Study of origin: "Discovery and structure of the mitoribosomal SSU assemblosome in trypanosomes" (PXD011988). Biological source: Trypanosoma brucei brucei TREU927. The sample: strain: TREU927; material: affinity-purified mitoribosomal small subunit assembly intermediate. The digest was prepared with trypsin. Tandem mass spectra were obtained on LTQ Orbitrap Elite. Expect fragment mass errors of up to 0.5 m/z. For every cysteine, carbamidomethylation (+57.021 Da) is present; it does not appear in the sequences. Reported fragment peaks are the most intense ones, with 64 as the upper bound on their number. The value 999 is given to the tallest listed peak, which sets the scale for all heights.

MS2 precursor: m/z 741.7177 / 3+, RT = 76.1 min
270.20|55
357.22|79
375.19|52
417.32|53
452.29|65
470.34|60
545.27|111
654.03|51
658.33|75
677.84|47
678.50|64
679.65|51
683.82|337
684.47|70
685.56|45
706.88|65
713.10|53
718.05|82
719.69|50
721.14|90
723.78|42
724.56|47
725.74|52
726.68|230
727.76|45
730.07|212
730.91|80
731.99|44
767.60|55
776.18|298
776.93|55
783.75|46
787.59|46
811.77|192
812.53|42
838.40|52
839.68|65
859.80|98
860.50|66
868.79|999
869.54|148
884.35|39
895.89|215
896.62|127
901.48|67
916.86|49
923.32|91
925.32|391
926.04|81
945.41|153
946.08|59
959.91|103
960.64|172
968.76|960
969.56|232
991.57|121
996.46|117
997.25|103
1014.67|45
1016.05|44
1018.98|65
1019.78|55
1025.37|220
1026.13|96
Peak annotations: no ion series assigned
Candidate peptides: no reliable match
Neutral mass: 2222.131 Da